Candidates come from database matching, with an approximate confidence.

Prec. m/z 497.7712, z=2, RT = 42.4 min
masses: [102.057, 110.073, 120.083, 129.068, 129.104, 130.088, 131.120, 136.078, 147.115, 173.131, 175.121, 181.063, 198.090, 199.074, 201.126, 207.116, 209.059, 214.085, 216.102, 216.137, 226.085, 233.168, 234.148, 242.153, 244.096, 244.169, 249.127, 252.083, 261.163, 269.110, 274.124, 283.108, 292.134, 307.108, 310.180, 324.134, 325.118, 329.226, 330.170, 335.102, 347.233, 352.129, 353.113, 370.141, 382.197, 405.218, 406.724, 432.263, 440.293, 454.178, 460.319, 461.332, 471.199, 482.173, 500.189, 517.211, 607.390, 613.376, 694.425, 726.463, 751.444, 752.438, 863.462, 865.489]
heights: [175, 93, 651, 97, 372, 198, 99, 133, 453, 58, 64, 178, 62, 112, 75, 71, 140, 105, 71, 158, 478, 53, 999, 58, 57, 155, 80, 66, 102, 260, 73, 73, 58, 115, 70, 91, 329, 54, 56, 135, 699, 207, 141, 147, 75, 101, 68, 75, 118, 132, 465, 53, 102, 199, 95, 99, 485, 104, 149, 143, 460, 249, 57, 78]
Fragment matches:
y1+: 147.115
y2+: 234.148
y3+: 347.233
y4+: 460.319
y5+: 607.390
y6+: 694.425
y7+: 751.444
y8+: 865.489
b2+: 244.096
y1-H2O+: 129.104
y1-NH3+: 130.088
y2-H2O+: 216.137
y3-H2O+: 329.226
b2-H2O+: 226.085
b3-H2O+: 283.108
b4-H2O+: 370.141
b5-H2O+: 517.211
a1+: 102.057
a2+: 216.102
internal LS-CO: 173.131
internal LS: 201.126
internal FL-CO: 233.168
internal FL: 261.163
internal GSF-H2O: 274.124
internal GSF: 292.134
internal GSFL: 405.218
immonium F: 120.083
Rank 1: ENGSFLLSK, probability 99%
Modified residues: none | Molecular formula: C44H71N11O15 | Calculated monoisotopic mass: 993.5131 Da

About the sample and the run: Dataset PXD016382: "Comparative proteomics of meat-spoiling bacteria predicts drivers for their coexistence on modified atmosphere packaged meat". Conditions of this sample: material: bacterial cells; medium: meat simulation medium; time: exponential growth phase. The protease here was trypsin. Note that the data were acquired on Q Exactive HF-X with HCD fragmentation.